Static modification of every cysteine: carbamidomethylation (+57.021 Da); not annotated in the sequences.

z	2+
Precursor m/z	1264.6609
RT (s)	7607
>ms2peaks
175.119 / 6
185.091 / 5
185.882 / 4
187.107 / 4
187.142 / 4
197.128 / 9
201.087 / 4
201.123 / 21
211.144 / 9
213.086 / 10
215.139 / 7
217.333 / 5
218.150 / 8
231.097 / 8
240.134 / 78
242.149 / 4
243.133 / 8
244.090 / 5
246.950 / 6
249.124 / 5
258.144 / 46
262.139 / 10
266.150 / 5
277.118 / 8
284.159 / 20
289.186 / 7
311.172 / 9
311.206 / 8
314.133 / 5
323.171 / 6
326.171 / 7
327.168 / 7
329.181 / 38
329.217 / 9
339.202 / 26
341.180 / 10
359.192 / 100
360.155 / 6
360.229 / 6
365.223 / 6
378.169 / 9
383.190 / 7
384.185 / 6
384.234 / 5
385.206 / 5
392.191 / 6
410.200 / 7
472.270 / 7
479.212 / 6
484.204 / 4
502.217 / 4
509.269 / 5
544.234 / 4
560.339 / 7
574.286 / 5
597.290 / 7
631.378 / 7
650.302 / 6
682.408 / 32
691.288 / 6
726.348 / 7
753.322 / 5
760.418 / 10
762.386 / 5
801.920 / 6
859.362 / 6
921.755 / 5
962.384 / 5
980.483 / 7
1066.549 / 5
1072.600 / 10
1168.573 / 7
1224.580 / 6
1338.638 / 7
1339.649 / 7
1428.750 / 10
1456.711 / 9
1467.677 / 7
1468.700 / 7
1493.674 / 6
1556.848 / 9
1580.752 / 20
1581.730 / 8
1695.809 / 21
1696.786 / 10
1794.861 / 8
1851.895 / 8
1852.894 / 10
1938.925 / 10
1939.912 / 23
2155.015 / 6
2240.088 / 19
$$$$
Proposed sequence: SLEGDLEDLKDQIAQLEASLAAAK
Reliability: 0.90
Mods: none; Monoisotopic mass: 2527.3017 Da; Error: +2.2 ppm; Matched intensity: 15%; From protein: Lamin-B1 (LMNB1, P20700); Residues: 158-181; Organism: Homo sapiens
Peak identities: b2 201.123; y2 218.150; y3 289.186; y4 360.229; b5-H2O 484.204; b5 502.217; y6 560.339; b6-H2O 597.290; y7 631.378; y8 760.418; b8 859.362; y11 1072.600; y14 1428.750; b13 1456.711; y15 1556.848; b21 2240.088

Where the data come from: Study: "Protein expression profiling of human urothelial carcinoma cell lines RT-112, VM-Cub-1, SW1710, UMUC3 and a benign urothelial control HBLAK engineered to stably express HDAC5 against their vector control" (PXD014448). The specimen is from Homo sapiens. Sample conditions: strain: UM-UC-3; material: cultured cells; genotype: HDAC5 overexpression (lentiviral); health: urothelial carcinoma; medium: DMEM GlutaMAX with 10% fetal calf serum. Digestion protease: trypsin. MS instrument: Q Exactive | fragmentation: HCD.